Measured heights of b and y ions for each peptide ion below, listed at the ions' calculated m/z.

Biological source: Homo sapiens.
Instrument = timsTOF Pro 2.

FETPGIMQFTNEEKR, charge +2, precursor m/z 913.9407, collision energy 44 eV
277.118:0.489 = b_2
378.166:0.606 = b_3
532.240:0.755 = b_5
645.324:0.702 = b_6
675.342:0.202 = y_5
776.365:0.713 = b_7
776.390:0.542 = y_6
923.458:1.000 = y_7
1051.492:0.670 = b_9
1051.517:0.255 = y_8
1182.557:0.351 = y_9
1352.663:0.404 = y_11
1449.715:0.309 = y_12
1524.667:0.511 = b_13
1679.806:0.468 = y_14

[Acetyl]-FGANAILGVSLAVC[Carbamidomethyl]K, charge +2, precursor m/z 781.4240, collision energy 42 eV
318.145:1.000 = b_3
677.365:0.621 = y_6
776.433:0.568 = y_7
833.455:0.495 = y_8
946.539:0.453 = y_9
1059.623:0.463 = y_10

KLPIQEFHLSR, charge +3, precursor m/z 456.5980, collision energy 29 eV
256.651:0.435 = y_4²⁺
262.151:0.269 = y_2
375.235:0.423 = y_3
452.323:0.581 = b_4
458.735:0.400 = y_7²⁺
512.294:0.385 = y_4
515.277:0.269 = y_8²⁺
563.804:0.946 = y_9²⁺
620.346:0.285 = y_10²⁺
659.362:0.608 = y_5
709.424:0.235 = b_6
788.405:0.666 = y_6
916.464:1.000 = y_7
1029.548:0.081 = y_8
1126.600:0.161 = y_9

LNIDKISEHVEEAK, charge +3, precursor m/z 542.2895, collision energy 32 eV
228.134:0.230 = b_2
347.193:0.263 = y_3
476.235:0.186 = y_4
525.783:0.456 = b_9²⁺
575.304:0.405 = y_5
575.317:0.248 = b_10²⁺
584.340:0.274 = b_5
585.312:0.201 = y_10²⁺
639.838:0.339 = b_11²⁺
642.825:1.000 = y_11²⁺
699.367:0.387 = y_12²⁺
712.362:0.172 = y_6
756.389:0.234 = y_13²⁺
784.456:0.033 = b_7
841.405:0.033 = y_7
928.437:0.237 = y_8
1041.521:0.350 = y_9
1050.558:0.146 = b_9
1284.643:0.226 = y_11

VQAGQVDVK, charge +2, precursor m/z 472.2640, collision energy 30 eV
246.181:0.733 = y_2
299.171:0.832 = b_3
356.193:0.351 = b_4
361.208:0.618 = y_3
460.277:0.290 = y_4
588.335:0.427 = y_5
645.357:1.000 = y_6
698.347:0.427 = b_7
716.394:0.740 = y_7
844.452:0.366 = y_8

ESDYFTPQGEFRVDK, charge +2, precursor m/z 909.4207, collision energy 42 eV
332.109:0.743 = b_3
495.172:1.000 = b_4
517.309:0.096 = y_4
642.241:0.603 = b_5
664.378:0.448 = y_5
743.288:0.566 = b_6
840.341:0.257 = b_7
850.442:0.323 = y_7
978.500:0.537 = y_8
1075.553:0.485 = y_9
1176.601:0.434 = y_10
1323.669:0.471 = y_11
1457.633:0.169 = b_12
1556.702:0.390 = b_13
1671.729:0.302 = b_14

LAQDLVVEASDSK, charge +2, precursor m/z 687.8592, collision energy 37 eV
349.172:0.757 = y_3
428.214:0.662 = b_4
436.204:0.750 = y_4
507.241:0.544 = y_5
541.298:0.787 = b_5
636.284:0.338 = y_6
640.366:1.000 = b_6
735.352:0.735 = y_7
834.420:0.177 = y_8
868.477:0.448 = b_8
939.515:0.338 = b_9
947.504:0.750 = y_9
1026.547:0.588 = b_10
1062.531:0.302 = y_10
1190.590:0.500 = y_11
1261.627:0.294 = y_12

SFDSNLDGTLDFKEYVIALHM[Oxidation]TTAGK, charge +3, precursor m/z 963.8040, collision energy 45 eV
235.108:0.769 = b_2
350.135:0.790 = b_3
376.219:0.305 = y_4
437.167:0.937 = b_4
551.210:0.790 = b_5
624.302:0.484 = y_6
664.294:0.326 = b_6
761.361:0.610 = y_7
779.321:0.442 = b_7
785.357:0.516 = b_14²⁺
789.421:0.726 = y_14²⁺
866.889:0.568 = b_15²⁺
874.445:0.389 = y_8
920.469:0.547 = y_16²⁺
937.390:0.842 = b_9
945.482:0.558 = y_9
1056.046:0.947 = y_19²⁺
1058.566:0.263 = y_10
1113.559:0.642 = y_20²⁺
1157.635:1.000 = y_11
1170.101:0.884 = y_21²⁺
1227.123:0.474 = y_22²⁺
1270.639:0.547 = y_23²⁺
1312.569:0.516 = b_12
1320.698:0.242 = y_12
1328.152:0.526 = y_24²⁺
1343.639:0.242 = b_24²⁺
1372.150:0.337 = b_25²⁺
1440.664:0.347 = b_13

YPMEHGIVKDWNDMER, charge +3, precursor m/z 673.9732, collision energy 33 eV
261.123:0.365 = b_2
435.202:0.294 = y_3
528.271:0.548 = b_9²⁺
547.240:0.841 = y_8²⁺
550.229:0.373 = y_4
653.316:0.643 = y_10²⁺
664.272:0.079 = y_5
678.824:0.635 = b_11²⁺
715.287:0.802 = b_6
750.357:0.937 = y_12²⁺
814.878:0.690 = y_13²⁺
828.371:0.611 = b_7
850.351:0.540 = y_6
858.879:0.270 = b_14²⁺
880.398:0.444 = y_14²⁺
927.439:1.000 = b_8
928.925:0.580 = y_15²⁺
965.378:0.881 = y_7
1093.473:0.071 = y_8
1170.561:0.071 = b_10
1192.542:0.357 = y_9

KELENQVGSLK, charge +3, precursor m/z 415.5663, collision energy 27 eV
347.229:0.797 = y_3
371.229:0.899 = b_3
404.250:1.000 = y_4
500.271:0.544 = b_4
503.319:0.671 = y_5
614.314:0.861 = b_5
742.373:0.658 = b_6

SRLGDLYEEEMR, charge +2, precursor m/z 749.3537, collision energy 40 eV
306.159:0.431 = y_2
357.224:0.205 = b_3
414.246:0.199 = b_4
435.202:0.438 = y_3
529.273:1.000 = b_5
564.245:0.223 = y_4
642.357:0.065 = b_6
693.287:0.353 = y_5
805.420:0.216 = b_7
856.351:0.319 = y_6
934.463:0.377 = b_8
969.435:0.812 = y_7
1063.505:0.647 = b_9
1084.462:0.199 = y_8
1141.483:0.089 = y_9
1192.548:0.647 = b_10
1254.567:0.291 = y_10
1323.589:0.151 = b_11